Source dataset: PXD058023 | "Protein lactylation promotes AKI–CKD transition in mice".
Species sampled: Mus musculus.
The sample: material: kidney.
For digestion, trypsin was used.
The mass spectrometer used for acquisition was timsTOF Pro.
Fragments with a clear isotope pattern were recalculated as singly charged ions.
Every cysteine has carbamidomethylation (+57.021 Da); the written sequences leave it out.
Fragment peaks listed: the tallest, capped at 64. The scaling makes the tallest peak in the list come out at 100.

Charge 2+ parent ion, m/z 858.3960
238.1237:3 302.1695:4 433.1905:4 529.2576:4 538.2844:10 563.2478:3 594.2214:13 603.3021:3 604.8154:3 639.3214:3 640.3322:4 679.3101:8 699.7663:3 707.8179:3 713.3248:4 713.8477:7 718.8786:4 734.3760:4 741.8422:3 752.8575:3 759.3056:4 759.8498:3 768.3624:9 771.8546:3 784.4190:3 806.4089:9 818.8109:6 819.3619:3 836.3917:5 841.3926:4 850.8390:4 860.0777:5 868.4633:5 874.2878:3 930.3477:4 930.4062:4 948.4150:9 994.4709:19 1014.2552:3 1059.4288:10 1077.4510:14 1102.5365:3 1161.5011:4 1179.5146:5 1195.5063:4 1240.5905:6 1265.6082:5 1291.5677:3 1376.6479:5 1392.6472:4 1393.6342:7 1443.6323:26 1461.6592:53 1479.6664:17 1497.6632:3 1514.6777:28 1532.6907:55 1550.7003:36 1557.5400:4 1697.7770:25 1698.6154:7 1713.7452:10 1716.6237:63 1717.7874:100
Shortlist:
#1 EYWDKPEETK[hydroxyisobutyryl]SAF (confidence 90%)
Formula: C79H110N16O27 | Error: +2.8 ppm | Explained intensity: 37% | Source protein: Malonate--CoA ligase ACSF3, mitochondrial (Acsf3, Q3URE1) | Position in protein: 433-445 | Organism: Mus musculus | Residues the ladder does not order: E1-D4
Ions assigned: 538.2844 (y4); 594.2214 (b4); 768.3624 (y6); 819.3619 (b6); 930.4062 (b7-H2O); 948.4150 (b7); 994.4709 (y8); 1059.4288 (b8-H2O); 1077.4510 (b8); 1392.6472 (b10); 1461.6592 (b11-H2O); 1479.6664 (b11); 1532.6907 (b12-H2O); 1550.7003 (b12)